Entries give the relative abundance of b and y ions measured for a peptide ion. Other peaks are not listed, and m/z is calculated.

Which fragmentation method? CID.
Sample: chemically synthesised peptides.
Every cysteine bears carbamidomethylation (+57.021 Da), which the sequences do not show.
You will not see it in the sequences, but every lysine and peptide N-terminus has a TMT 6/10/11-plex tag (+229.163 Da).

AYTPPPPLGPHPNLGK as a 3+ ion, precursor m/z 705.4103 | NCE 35
273.694|3 "y3++"
301.207|9 "b1+"
330.716|1 "y4++"
376.276|4 "y1+"
379.242|4 "y5++"
433.297|12 "y2+"
447.772|3 "y6++"
464.271|16 "b2+"
496.298|5 "y7++"
524.809|10 "y8++"
546.381|9 "y3+"
565.318|46 "b3+"
581.351|1 "y9++"
629.877|7 "y10++"
660.424|9 "y4+"
662.371|8 "b4+"
678.404|32 "y11++"
679.377|29 "b11++"
726.930|16 "y12++"
727.903|17 "b12++"
757.477|100 "y5+"
759.424|7 "b5+"
775.456|100 "y13++"
784.925|6 "b13++"
825.980|11 "y14++"
841.467|6 "b14++"
869.978|2 "b15++"
894.536|4 "y6+"
907.512|9 "y15++"
991.589|7 "y7+"
1048.610|7 "y8+"
1066.613|11 "b8+"
1123.635|17 "b9+"
1161.694|3 "y9+"
1258.747|4 "y10+"
1355.800|4 "y11+"
1357.747|3 "b11+"
1452.852|2 "y12+"

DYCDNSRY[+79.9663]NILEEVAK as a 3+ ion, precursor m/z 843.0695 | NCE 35
345.197|18 "b1+"
376.276|23 "y1+"
447.313|42 "y2+"
508.260|7 "b2+"
546.381|35 "y3+"
570.751|7 "b7++"
572.842|3 "y8++"
668.291|6 "b3+"
675.424|43 "y4+"
692.266|7 "b8++"
749.287|46 "b9++"
772.408|4 "y10++"
783.318|83 "b4+"
804.466|100 "y5+"
805.829|63 "b10++"
862.371|39 "b11++"
872.945|84 "y12++"
897.361|11 "b5+"
917.551|42 "y6+"
926.892|55 "b12++"
930.459|7 "y13++"
984.393|3 "b6+"
991.414|76 "b13++"
1010.474|5 "y14++"
1030.635|7 "y7+"
1040.948|50 "b14++"
1076.466|33 "b15++"
1092.006|29 "y15++"
1140.494|2 "b7+"
1144.677|4 "y8+"
1387.707|2 "y9+"

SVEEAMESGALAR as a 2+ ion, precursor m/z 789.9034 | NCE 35
246.156|1 "y2+"
287.669|2 "y6++"
317.202|28 "b1+"
359.240|7 "y3+"
416.271|26 "b2+"
417.711|2 "y8++"
430.277|9 "y4+"
487.299|8 "y5+"
517.750|10 "y10++"
545.313|59 "b3+"
574.331|100 "y6+"
674.356|75 "b4+"
703.373|22 "y7+"
745.393|81 "b5+"
834.414|31 "y8+"
876.433|43 "b6+"
905.451|76 "y9+"
1005.476|75 "b7+"
1034.494|60 "y10+"
1092.508|13 "b8+"
1149.530|11 "b9+"
1163.536|48 "y11+"
1220.567|36 "b10+"
1262.604|35 "y12+"
1333.651|21 "b11+"
1404.688|26 "b12+"

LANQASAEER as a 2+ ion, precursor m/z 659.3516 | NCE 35
304.162|63 "y2+"
343.254|30 "b1+"
414.291|20 "b2+"
433.204|4 "y3+"
488.228|2 "y9++"
504.241|5 "y4+"
528.334|19 "b3+"
591.273|11 "y5+"
727.430|34 "b5+"
790.369|9 "y7+"
814.462|24 "b6+"
885.499|27 "b7+"
904.412|27 "y8+"
975.449|65 "y9+"
1014.542|100 "b8+"
1143.584|40 "b9+"

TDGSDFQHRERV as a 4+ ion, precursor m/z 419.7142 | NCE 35
274.187|1 "y2+"
280.169|3 "y4++"
324.510|30 "y7+++"
331.218|3 "b1+"
348.699|12 "y5++"
362.853|23 "y8+++"
391.863|21 "y9+++"
403.230|5 "y3+"
410.871|100 "y10+++"
446.245|21 "b2+"
486.262|65 "y7++"
503.266|22 "b3+"
520.257|5 "b11+++"
543.776|81 "y8++"
587.292|16 "y9++"
590.298|6 "b4+"
615.802|3 "y10++"
705.325|6 "b5+"

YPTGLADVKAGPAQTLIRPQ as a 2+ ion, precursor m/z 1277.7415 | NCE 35
393.234|9 "b1+"
400.230|1 "y3+"
513.314|1 "y4+"
591.334|2 "b3+"
626.398|3 "y5+"
648.355|6 "b4+"
727.446|4 "y6+"
754.959|3 "y12++"
761.440|9 "b5+"
804.493|51 "y13++"
832.477|7 "b6+"
850.493|2 "b13++"
855.505|5 "y7+"
862.007|4 "y14++"
897.525|3 "y15++"
914.522|3 "b14++"
926.542|2 "y8+"
947.504|62 "b7+"
954.067|1 "y16++"
965.046|3 "b15++"
982.578|8 "y17++"
1021.588|4 "b16++"
1023.595|13 "y9+"
1033.102|2 "y18++"
1046.572|9 "b8+"
1078.130|6 "b17++"
1080.616|32 "y10+"
1081.628|100 "y19++"
1151.653|26 "y11+"
1156.181|36 "b18++"
1204.707|11 "b19++"
1403.830|18 "b9+"
1474.867|14 "b10+"
1508.911|18 "y12+"
1531.888|6 "b11+"
1607.979|60 "y13+"
1699.978|3 "b13+"
1723.006|9 "y14+"
1794.043|9 "y15+"
1828.037|2 "b14+"
1907.128|2 "y16+"
1929.085|1 "b15+"
1964.149|4 "y17+"

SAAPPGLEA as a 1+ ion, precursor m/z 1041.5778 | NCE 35
317.202|3 "b1+"
388.239|11 "b2+"
459.276|33 "b3+"
486.256|6 "y5+"
556.329|5 "b4+"
583.309|100 "y6+"
654.346|5 "y7+"
710.403|6 "b6+"
823.488|22 "b7+"
952.530|36 "b8+"

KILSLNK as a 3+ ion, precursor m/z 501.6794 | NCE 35
294.218|29 "b1++"
350.760|57 "b2++"
376.276|12 "y1+"
407.302|100 "b3++"
450.818|38 "b4++"
490.319|24 "y2+"
507.360|12 "b5++"
564.381|12 "b6++"
587.428|7 "b1+"
603.403|19 "y3+"
690.435|50 "y4+"
700.512|2 "b2+"
803.519|17 "y5+"
813.596|2 "b3+"
916.603|7 "y6+"

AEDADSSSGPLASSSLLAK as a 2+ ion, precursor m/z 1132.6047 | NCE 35
376.276|17 "y1+"
430.250|11 "b2+"
447.313|24 "y2+"
545.277|66 "b3+"
560.397|19 "y3+"
616.314|10 "b4+"
673.481|8 "y4+"
731.341|100 "b5+"
760.513|10 "y5+"
818.373|13 "b6+"
847.545|13 "y6+"
905.405|13 "b7+"
934.577|43 "y7+"
982.505|2 "y18++"
992.437|16 "b8+"
1005.614|28 "y8+"
1049.458|20 "b9+"
1146.511|2 "b10+"
1215.751|24 "y10+"
1259.595|20 "b11+"
1272.772|29 "y11+"
1330.632|30 "b12+"
1359.804|20 "y12+"
1417.664|10 "b13+"
1446.837|16 "y13+"
1504.696|4 "b14+"
1533.869|95 "y14+"
1591.729|5 "b15+"
1648.896|10 "y15+"
1704.812|10 "b16+"
1719.933|46 "y16+"
1817.897|18 "b17+"
1834.960|8 "y17+"
1888.934|17 "b18+"
1964.002|3 "y18+"

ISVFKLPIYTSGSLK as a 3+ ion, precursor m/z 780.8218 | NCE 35
317.210|2 "y4++"
343.254|15 "b1+"
376.276|20 "y1+"
430.286|14 "b2+"
489.360|10 "y2+"
517.344|64 "b5++"
529.355|11 "b3+"
573.886|97 "b6++"
576.392|12 "y3+"
597.850|4 "y9++"
622.413|12 "b7++"
633.413|29 "y4+"
676.423|10 "b4+"
678.955|100 "b8++"
720.445|39 "y5+"
760.486|54 "b9++"
811.010|32 "b10++"
821.493|43 "y6+"
833.021|17 "y11++"
854.526|20 "b11++"
883.037|11 "b12++"
906.555|28 "y12++"
926.553|22 "b13++"
956.090|7 "y13++"
983.095|11 "b14++"
984.556|61 "y7+"
999.606|73 "y14++"
1033.681|9 "b5+"
1097.640|7 "y8+"
1146.765|16 "b6+"
1194.693|75 "y9+"
1307.777|8 "y10+"
1356.902|2 "b8+"

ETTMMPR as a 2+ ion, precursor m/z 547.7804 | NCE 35
175.119|22 "y1+"
272.172|17 "y2+"
359.213|24 "b1+"
368.678|2 "y6++"
403.212|10 "y3+"
460.260|12 "b2+"
534.253|10 "y4+"
561.308|15 "b3+"
635.300|10 "y5+"
692.349|54 "b4+"
736.348|37 "y6+"
823.389|100 "b5+"
920.442|12 "b6+"

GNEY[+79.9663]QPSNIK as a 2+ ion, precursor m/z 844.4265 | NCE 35
287.192|3 "b1+"
376.276|40 "y1+"
401.235|13 "b2+"
489.360|18 "y2+"
530.277|23 "b3+"
603.403|16 "y3+"
690.435|5 "y4+"
701.334|1 "y9++"
773.307|17 "b4+"
787.488|100 "y5+"
901.365|52 "b5+"
915.546|6 "y6+"
998.418|3 "b6+"
1085.450|3 "b7+"
1158.576|15 "y7+"
1199.493|13 "b8+"
1287.618|2 "y8+"
1312.577|26 "b9+"
1401.661|3 "y9+"

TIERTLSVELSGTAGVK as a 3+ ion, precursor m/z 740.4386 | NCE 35
331.218|4 "b1+"
365.226|5 "b4++"
376.276|55 "y1+"
415.750|8 "b5++"
424.756|1 "y7++"
444.302|3 "b2+"
472.292|4 "b6++"
475.344|17 "y2+"
481.298|2 "y8++"
515.808|9 "b7++"
532.366|92 "y3+"
545.819|3 "y9++"
565.343|10 "b8++"
573.345|10 "b3+"
595.353|2 "y10++"
603.403|52 "y4+"
629.864|100 "b9++"
638.869|3 "y11++"
686.406|70 "b10++"
704.450|76 "y5+"
729.446|8 "b4+"
729.922|55 "b11++"
758.433|31 "b12++"
761.472|39 "y6+"
808.956|65 "b13++"
823.986|13 "y14++"
830.493|13 "b5+"
844.475|65 "b14++"
848.504|36 "y7+"
872.986|48 "b15++"
888.507|5 "y15++"
922.520|30 "b16++"
943.577|7 "b6+"
945.049|10 "y16++"
961.588|15 "y8+"
1030.609|29 "b7+"
1090.631|4 "y9+"
1129.678|8 "b8+"
1258.720|8 "b9+"
1276.731|2 "y11+"
1371.804|3 "b10+"
1389.815|2 "y12+"
1458.837|3 "b11+"
1490.863|2 "y13+"
1515.858|3 "b12+"
1687.943|2 "b14+"

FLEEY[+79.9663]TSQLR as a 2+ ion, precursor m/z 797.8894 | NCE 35
288.203|3 "y2+"
377.239|19 "b1+"
416.262|2 "y3+"
490.323|16 "b2+"
503.294|4 "y4+"
604.341|3 "y5+"
619.365|20 "b3+"
748.408|100 "b4+"
847.371|11 "y6+"
976.414|10 "y7+"
991.438|7 "b5+"
1092.485|5 "b6+"
1105.456|2 "y8+"
1179.517|2 "b7+"
1218.540|20 "y9+"
1307.576|8 "b8+"
1420.660|10 "b9+"